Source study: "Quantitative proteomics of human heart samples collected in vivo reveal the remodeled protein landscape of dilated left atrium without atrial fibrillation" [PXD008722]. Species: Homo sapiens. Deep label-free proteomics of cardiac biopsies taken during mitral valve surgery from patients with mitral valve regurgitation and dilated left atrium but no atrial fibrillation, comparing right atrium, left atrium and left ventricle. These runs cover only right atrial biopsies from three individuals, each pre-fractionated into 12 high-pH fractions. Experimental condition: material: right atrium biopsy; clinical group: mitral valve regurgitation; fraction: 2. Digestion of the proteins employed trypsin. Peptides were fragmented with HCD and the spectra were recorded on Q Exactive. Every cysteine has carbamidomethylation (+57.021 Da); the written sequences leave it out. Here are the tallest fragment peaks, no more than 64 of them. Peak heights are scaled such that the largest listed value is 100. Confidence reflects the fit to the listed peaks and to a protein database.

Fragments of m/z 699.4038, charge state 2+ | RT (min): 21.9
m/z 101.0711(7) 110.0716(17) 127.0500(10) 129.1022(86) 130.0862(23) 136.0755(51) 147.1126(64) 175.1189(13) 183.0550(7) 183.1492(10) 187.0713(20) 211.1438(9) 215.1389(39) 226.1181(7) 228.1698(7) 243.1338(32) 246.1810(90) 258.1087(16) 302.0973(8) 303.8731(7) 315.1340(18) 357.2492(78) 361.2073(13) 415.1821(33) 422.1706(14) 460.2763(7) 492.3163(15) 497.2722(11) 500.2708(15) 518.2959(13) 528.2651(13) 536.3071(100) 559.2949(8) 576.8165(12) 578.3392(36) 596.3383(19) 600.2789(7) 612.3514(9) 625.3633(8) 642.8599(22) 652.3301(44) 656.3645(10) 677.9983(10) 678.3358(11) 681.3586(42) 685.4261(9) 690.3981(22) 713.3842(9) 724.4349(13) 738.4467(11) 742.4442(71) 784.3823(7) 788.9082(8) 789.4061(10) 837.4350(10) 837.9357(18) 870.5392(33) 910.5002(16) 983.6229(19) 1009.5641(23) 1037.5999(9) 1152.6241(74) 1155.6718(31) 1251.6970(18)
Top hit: LEGDLKGPKVDVK
Probability correct: 99%
Calculated monoisotopic mass: 1396.7926 Da | Intensity explained: 57% | Bonds covered: 10 of 12 | From protein: Neuroblast differentiation-associated protein AHNAK (AHNAK, Q09666) | Species: Homo sapiens | Order not fixed by the main ion series: G3-D4, P8-K9
Fragment ions: y1 = 147.1126, y2 = 246.1810, y3 = 361.2073, y4 = 460.2763, y6 = 685.4261, y7 = 742.4442, y8 = 870.5392, y9 = 983.6229, y9(2+) = 492.3163, y11 = 1155.6718, y11(2+) = 578.3392, y12(2+) = 642.8599, b2 = 243.1338, b4 = 415.1821, b5 = 528.2651, b6 = 656.3645, b7 = 713.3842, b10 = 1037.5999, b11 = 1152.6241, b11(2+) = 576.8165, b12 = 1251.6970, y1-H2O = 129.1022, y1-NH3 = 130.0862, y2-H2O = 228.1698, y7-H2O = 724.4349, a2 = 215.1389, a5 = 500.2708, precursor-H2O(2+) = 690.3981, internal-EG = 187.0713, internal-EGD = 302.0973